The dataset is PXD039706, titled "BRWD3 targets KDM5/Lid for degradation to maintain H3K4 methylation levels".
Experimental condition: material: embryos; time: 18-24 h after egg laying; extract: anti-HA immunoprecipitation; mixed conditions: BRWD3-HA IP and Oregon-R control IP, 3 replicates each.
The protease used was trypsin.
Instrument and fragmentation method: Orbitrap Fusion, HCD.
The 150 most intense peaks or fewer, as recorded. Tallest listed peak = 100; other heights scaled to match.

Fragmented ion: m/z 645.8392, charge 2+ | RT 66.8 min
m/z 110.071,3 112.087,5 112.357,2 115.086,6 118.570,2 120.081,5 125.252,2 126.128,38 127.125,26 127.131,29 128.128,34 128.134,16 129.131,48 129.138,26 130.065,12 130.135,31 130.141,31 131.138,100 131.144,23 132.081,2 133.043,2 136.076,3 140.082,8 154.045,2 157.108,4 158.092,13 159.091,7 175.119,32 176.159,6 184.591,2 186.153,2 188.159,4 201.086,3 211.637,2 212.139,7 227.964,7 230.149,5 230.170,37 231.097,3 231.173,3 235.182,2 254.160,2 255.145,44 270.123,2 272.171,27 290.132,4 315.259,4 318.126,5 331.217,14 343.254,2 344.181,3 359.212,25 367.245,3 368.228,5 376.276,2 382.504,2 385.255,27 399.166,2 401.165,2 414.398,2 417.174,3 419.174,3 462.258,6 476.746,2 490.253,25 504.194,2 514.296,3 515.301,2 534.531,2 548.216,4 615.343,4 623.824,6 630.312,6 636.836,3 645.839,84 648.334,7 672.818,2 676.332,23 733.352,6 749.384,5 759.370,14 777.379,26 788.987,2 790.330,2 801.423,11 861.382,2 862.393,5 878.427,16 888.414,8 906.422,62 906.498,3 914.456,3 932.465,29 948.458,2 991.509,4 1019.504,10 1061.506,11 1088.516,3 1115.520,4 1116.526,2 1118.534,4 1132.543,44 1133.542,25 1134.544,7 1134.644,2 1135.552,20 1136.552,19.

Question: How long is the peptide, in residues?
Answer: 8 amino acid residues.

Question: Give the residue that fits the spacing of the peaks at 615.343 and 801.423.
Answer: Gap of 186.080 observed, consistent with residue mass 186.079 for tryptophan (W).

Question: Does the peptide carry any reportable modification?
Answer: Yep: a TMT 6/10/11-plex tag on the N-terminus.

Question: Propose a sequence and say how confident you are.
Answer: [TMT6plex]-EMWTELPR (confidence 0.99)

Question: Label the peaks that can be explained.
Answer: 112.087 -> immonium R-NH3, 126.128 -> reporter, 127.125 -> reporter, 127.131 -> reporter, 128.128 -> reporter, 128.134 -> reporter, 129.131 -> reporter, 129.138 -> reporter, 130.135 -> reporter, 130.141 -> reporter, 131.138 -> reporter, 131.144 -> reporter, 157.108 -> y1-H2O, 158.092 -> y1-NH3, 159.091 -> immonium W, 175.119 -> y1, 230.170 -> cleaved tag, 231.097 -> internal TE, 231.173 -> cleaved tag iso1, 254.160 -> y2-H2O, 255.145 -> y2-NH3, 272.171 -> y2, 290.132 -> internal MW-CO, 318.126 -> internal MW, 331.217 -> a1, 344.181 -> internal TEL, 359.212 -> b1, 367.245 -> y3-H2O, 368.228 -> y3-NH3, 385.255 -> y3, 399.166 -> internal WTE-H2O, 401.165 -> internal MWT-H2O, 417.174 -> internal WTE, 419.174 -> internal MWT, 462.258 -> a2, 490.253 -> b2, 514.296 -> y4, 515.301 -> y4 iso1, 548.216 -> internal MWTE, 615.343 -> y5, 636.836 -> prec-H2O^2+, 645.839 -> prec^2+, 648.334 -> a3, 676.332 -> b3, 749.384 -> a4, 759.370 -> b4-H2O, 777.379 -> b4, 801.423 -> y6, 878.427 -> a5, 888.414 -> b5-H2O, 906.422 -> b5, 914.456 -> y7-H2O, 932.465 -> y7, 991.509 -> a6, 1019.504 -> b6

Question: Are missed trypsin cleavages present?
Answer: Zero.

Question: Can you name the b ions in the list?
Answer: b1, b2, b3, b4, b5 and b6.

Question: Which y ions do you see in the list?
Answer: y1, y2, y3, y4, y5, y6 and y7.